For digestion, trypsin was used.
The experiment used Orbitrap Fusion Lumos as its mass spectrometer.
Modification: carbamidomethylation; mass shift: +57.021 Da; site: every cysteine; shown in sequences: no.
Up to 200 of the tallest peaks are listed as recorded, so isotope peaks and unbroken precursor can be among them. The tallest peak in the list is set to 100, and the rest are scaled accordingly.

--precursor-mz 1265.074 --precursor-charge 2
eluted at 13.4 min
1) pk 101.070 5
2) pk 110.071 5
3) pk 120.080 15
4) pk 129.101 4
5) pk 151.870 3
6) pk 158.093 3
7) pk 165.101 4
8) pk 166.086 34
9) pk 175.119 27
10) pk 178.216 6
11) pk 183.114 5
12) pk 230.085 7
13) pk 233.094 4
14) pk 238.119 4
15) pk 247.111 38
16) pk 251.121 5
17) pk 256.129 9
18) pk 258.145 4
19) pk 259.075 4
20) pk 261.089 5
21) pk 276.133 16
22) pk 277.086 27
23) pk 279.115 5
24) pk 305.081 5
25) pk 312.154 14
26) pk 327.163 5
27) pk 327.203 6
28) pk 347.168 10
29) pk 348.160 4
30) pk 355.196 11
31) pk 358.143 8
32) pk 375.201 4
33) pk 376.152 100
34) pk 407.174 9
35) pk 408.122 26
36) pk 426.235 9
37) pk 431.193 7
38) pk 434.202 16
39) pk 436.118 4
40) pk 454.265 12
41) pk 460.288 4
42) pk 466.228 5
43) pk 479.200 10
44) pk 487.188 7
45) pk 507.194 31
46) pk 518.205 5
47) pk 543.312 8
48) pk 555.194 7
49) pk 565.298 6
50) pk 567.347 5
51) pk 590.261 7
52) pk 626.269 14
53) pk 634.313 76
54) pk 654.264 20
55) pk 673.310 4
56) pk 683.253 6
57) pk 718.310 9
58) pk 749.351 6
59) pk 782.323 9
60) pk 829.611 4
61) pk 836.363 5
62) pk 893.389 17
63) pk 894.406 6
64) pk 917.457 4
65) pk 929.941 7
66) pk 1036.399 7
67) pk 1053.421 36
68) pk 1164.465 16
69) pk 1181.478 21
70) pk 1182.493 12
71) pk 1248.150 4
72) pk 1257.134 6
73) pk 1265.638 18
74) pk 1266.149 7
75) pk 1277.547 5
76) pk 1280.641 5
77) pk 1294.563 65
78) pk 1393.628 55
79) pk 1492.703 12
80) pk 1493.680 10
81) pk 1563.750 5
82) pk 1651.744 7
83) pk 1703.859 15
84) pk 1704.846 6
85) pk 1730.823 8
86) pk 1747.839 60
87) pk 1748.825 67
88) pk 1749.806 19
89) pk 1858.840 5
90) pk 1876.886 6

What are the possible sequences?
VM[Oxidation]EMFQPSAVVLQCGSDSLSGDR (very strong, 99%)

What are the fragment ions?
101.070  immonium Q
120.080  immonium F
158.093  y1-NH3
175.119  y1
183.114  b2-CH4SO
233.094  EM-CO internal
238.119  PSA-H2O internal
247.111  b2
251.121  MF-CO internal
256.129  PSA internal
258.145  SAV internal
259.075  M[Oxidation]E-H2O internal
261.089  EM internal
276.133  FQ internal
277.086  M[Oxidation]E internal
279.115  MF internal
312.154  b3-CH4SO
347.168  y3
348.160  a3
355.196  PSAV internal
358.143  b3-H2O
376.152  b3
407.174  MFQ internal
408.122  M[Oxidation]EM internal
434.202  y4
454.265  PSAVV internal
479.200  a4
507.194  b4
555.194  M[Oxidation]EMF internal
567.347  PSAVVL internal
590.261  b5-CH4SO
626.269  a5
634.313  y6
654.264  b5
749.351  y7
782.323  b6
836.363  y8
893.389  y9
929.941  y18-NH3^2+
1036.399  y10-NH3
1053.421  y10
1164.465  y11-NH3
1181.478  y11
1277.547  y12-NH3
1294.563  y12
1393.628  y13
1492.703  y14
1563.750  y15
1730.823  y17-NH3
1747.839  y17
1858.840  y18-NH3